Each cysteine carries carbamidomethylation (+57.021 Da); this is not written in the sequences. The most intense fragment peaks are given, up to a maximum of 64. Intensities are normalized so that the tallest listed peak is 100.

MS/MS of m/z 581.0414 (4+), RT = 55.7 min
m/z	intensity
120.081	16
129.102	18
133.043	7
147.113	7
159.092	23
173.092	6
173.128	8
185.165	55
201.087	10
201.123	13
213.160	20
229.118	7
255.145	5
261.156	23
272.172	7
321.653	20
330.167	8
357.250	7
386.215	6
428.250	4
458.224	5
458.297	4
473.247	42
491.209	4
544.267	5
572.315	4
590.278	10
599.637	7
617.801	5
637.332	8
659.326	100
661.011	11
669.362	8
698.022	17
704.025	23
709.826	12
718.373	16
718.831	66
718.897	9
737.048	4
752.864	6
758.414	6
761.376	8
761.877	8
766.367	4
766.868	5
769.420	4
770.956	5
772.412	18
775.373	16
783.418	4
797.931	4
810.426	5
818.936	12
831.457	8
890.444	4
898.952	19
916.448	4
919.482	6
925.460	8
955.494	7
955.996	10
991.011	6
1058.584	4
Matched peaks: 272.17 (y2 +PR), 386.22 (y3 +N), 473.25 (y4 +S), 659.33 (y5 +W), 330.17 (y5^2), 772.41 (y6 +I), 428.25 (b4), 544.27 (b10^2), 617.80 (b11^2 +F), 718.83 (b13^2 +SD), 775.37 (b14^2 +L), 255.15 (y2-NH3), 321.65 (y5-NH3^2), 709.83 (b13-H2O^2), 766.37 (b14-H2O^2), 916.45 (b16-NH3^2), 201.12 (int. VE-CO), 229.12 (int. VE), 120.08 (imm(F)), 159.09 (imm(W)), 766.87 (b14-H2O^2 iso1)
Likeliest peptide: KAVEKGEEDTFSDLIWSNPR
Chance of being right: 90%
Competing matches: nothing close
Modifications: none
Theoretical neutral mass: 2320.1335 Da
Precursor error: +1.3 ppm
Matched intensity: 48%
Bonds covered: 9 of 19
Species: Homo sapiens
Observed mass: 2320.136 Da
Order not fixed by the main ion series: K1-E4, K5-T10, S12-D13, P19-R20

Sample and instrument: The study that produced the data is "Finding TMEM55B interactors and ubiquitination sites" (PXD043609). The sample was prepared from Homo sapiens. Proteolysis: trypsin. Mass spectrometer: Orbitrap Fusion Lumos. Fragmentation method: HCD.